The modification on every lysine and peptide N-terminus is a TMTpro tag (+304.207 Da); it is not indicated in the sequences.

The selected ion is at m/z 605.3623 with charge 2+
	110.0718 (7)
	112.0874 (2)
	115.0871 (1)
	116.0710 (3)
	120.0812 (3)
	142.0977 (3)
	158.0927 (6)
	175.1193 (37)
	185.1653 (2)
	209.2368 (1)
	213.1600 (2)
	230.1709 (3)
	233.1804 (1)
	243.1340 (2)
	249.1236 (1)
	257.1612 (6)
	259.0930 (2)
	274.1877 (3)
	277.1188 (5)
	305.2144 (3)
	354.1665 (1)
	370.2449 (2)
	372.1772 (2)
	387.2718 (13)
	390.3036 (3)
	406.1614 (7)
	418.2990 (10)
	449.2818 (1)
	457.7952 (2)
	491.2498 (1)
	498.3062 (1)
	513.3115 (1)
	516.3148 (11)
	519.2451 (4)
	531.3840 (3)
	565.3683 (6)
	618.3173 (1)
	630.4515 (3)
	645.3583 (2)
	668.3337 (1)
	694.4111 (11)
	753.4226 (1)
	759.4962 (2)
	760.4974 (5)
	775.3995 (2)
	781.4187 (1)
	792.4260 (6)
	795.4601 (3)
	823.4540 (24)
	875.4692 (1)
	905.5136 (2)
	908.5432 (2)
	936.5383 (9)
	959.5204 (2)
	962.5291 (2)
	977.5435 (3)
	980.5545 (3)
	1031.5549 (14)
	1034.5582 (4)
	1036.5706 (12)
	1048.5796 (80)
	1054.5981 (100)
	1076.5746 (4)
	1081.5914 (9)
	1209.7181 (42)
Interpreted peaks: 175.1193 y1; 274.1877 y2; 387.2718 y3; 516.3148 y4; 645.3583 y5; 792.4260 y6; 418.2990 b1; 565.3683 b2; 694.4111 b3; 823.4540 b4; 936.5383 b5; 158.0927 y1-NH3; 257.1612 y2-NH3; 370.2449 y3-NH3; 498.3062 y4-H2O; 775.3995 y6-NH3; 390.3036 a1; 795.4601 a4; 908.5432 a5; 1209.7181 prec; 354.1665 internal-EEL-H2O; 372.1772 internal-EEL; 406.1614 internal-FEE; 519.2451 internal-FEEL; 112.0874 imm. R-NH3; 120.0812 imm. F; 305.2144 intact tag
Proposed peptide: LFEELVR
Est. probability: 99%
Not ruled out: none in contention
Formula: C50[13C]7H93N11[15N]2O15 | Mass error: +0.9 ppm | Matched intensity: 43% | Protein's organism: Homo sapiens | Precursor neutral mass: 1208.710 Da | Order not fixed by the main ion series: none

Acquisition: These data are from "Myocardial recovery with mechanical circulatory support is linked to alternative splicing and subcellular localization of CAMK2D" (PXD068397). The sample originates from Homo sapiens. Heart tissue reduced/alkylated (TCEP, chloroacetamide), SP3 Lys-C/trypsin digestion, TiO2 then Fe-NTA phosphopeptide enrichment, TMTpro labelling, high-pH reversed-phase fractionation into 12 fractions, nanoLC C18 on Q Exactive HF-X, DDA top15 HCD. The protease here was trypsin. The peptides were measured on Q Exactive HF-X. The software merged each recognised isotope cluster into one peak at charge 1.